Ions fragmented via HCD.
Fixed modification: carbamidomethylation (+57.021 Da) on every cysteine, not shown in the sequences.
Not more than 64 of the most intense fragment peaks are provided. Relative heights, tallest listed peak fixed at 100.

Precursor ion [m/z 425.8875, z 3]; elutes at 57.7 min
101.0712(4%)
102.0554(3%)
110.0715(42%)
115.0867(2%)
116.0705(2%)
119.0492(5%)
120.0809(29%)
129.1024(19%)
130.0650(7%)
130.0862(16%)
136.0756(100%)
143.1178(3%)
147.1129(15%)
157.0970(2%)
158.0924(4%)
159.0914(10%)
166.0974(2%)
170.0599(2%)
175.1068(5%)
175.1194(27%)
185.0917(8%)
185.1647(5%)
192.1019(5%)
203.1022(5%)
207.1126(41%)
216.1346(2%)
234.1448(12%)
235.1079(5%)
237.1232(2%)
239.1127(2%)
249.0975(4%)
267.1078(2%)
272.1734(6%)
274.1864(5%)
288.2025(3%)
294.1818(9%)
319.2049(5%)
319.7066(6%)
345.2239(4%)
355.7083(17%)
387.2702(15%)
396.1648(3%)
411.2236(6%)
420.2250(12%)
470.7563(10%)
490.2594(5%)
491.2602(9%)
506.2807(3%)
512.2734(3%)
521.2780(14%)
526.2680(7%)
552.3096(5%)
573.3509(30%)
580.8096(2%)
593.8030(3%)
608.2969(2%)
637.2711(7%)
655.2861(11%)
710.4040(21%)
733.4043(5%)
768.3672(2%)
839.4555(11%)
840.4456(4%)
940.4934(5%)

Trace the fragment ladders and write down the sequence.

The precursor's neutral mass is 1274.641 Da, given m/z 425.8875 and charge 3+.

y-ion series, C-terminus onward, starting at 19.018 (water plus a proton):
y1 175.1194: +156.1016 = R
y2 274.1864: +99.0670 = V
y3 387.2702: +113.0838 = L/I
y4 573.3509: +186.0807 = W
y5 710.4040: +137.0531 = H
y6 839.4555: +129.0515 = E
y7 940.4934: +101.0379 = T
The gap from the last y ion to the whole peptide (MH+) is 335.15, which corresponds to an open gap

Result: [335.15]TEHWLVR, incomplete where a mass is shown. L stands for leucine or isoleucine, which have the same mass.

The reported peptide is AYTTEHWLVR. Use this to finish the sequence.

335.15 = AYT (calculated 335.148)
Peptide mass: 1274.641 Da (calculated).

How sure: almost certain
Fragment ions: 136.0756 [imm(Y)], 110.0715 [imm(H)], 207.1126 [a2], 573.3509 [y4], 175.1194 [y1], 710.4040 [y5], 355.7083 [y5^2], 387.2702 [y3], 521.2780 [y8^2], 420.2250 [y6^2], 839.4555 [y6], 159.0914 [imm(W)], 470.7563 [y7^2], 185.0917 [int(TT-18)], 411.2236 [y6-18^2], 235.1079 [b2], 175.1068 [int(TT-28)], 274.1864 [y2], 203.1022 [int(TT)], 940.4934 [y7], 249.0975 [int(EH-18)], 158.0924 [y1-17], 102.0554 [imm(E)], 512.2734 [y8-18^2], 593.8030 [y9-18^2], 267.1078 [int(EH)], 239.1127 [int(EH-28)]